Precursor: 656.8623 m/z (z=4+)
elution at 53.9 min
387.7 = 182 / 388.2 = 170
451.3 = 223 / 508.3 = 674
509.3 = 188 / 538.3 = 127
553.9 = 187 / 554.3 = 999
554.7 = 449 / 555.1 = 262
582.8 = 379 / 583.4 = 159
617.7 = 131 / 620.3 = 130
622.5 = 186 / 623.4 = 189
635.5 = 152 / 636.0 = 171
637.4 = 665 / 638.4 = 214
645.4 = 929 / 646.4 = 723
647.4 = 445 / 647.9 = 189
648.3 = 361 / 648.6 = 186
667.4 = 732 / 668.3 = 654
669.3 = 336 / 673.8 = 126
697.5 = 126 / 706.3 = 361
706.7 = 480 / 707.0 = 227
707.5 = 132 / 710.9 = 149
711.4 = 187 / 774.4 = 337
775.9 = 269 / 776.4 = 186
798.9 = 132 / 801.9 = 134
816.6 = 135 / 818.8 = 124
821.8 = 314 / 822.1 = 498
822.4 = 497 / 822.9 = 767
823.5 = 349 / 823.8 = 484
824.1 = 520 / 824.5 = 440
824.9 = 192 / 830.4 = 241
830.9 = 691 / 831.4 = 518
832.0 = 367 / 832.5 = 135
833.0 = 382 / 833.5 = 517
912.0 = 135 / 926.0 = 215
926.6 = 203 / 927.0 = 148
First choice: [TMTpro]-K[TMTpro]AAGIDEQENWHEGK[TMTpro], probability 0.99
PTMs: a TMTpro tag on the N-terminus, a TMTpro tag on K1 and a TMTpro tag on K15
Share of listed intensity explained: 18%
Bonds covered: 7 of 14
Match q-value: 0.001
Neutral mass: 2623.420 Da
Order not fixed by the main ion series: K1-Q8
Labelled peaks: {"508.3": "y2", "637.4": "y3", "833.0": "b10^2", "582.8": "y12^3 or b6^2", "774.4": "y4", "775.9": "b9^2", "451.3": "y1", "926.0": "b11^2", "638.4": "y3 iso1", "509.3": "y2 iso1", "711.4": "b8^2"}

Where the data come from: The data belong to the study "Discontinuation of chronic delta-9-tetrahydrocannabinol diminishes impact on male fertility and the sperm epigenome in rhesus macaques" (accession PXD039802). Biological source: Macaca mulatta. Conditions of this sample: run type: fraction series; material: seminal fluid; mixed conditions: pre-THC, moderate THC, heavy THC and post-discontinuation samples plus pooled reference. enzyme=trypsin. The data come from Orbitrap Fusion. The fragment scans are low resolution (about ±0.5 m/z).